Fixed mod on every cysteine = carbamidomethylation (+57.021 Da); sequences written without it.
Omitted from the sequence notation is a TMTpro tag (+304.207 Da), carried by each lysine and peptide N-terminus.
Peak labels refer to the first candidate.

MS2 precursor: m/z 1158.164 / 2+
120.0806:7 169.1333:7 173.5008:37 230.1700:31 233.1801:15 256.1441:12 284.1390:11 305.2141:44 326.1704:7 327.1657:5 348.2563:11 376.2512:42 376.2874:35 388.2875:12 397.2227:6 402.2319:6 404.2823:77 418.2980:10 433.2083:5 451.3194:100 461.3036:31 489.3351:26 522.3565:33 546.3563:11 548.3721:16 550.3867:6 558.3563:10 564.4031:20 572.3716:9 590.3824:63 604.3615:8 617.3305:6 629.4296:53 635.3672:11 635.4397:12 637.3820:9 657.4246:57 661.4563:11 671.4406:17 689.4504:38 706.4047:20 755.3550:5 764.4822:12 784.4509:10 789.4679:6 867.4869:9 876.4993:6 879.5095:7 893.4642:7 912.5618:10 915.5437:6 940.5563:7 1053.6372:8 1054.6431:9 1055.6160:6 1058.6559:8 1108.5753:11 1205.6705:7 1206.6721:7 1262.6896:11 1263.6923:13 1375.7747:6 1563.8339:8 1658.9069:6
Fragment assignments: intact tag (305.2141); internal-PQT (327.1657); a1 (376.2874); internal-PWL (397.2227); b1 (404.2823); y1 (451.3194); b2 (461.3036); b3 (558.3563); y2 (564.4031); a4 (629.4296); y3 (635.4397); b4 (657.4246); y4 (764.4822); y5 (879.5095); a6 (912.5618); b6 (940.5563); b7 (1053.6372); b7+i (1054.6431); y8 (1205.6705); y8+i (1206.6721); y9 (1262.6896); y9+i (1263.6923); y10 (1375.7747); y12 (1658.9069)
Rank 1: VGPVPWLGPQTDEAIK
How sure: 0.99
Chemical formula: C95[13C]14H173N21[15N]4O29; Calculated mass: 2314.3182 Da; Share of listed intensity explained: 49%; Cleavages seen: 12 of 15; Measured neutral mass: 2314.313 Da; Residues the ladder does not order: P5-W6, P9-T11

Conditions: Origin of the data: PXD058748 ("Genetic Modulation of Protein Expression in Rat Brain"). The sample originates from Rattus norvegicus. Brain proteomes of two parental rat strains and 29 HXB/BXH recombinant inbred strains were profiled by TMT-based proteomics to map genetic regulation of protein expression. Runs are fractions of pooled TMT-labelled samples, so individual strains are mixed within each run. Sample conditions: material: whole brain. Digestion enzyme: trypsin. Run on Orbitrap Fusion, fragmented with HCD.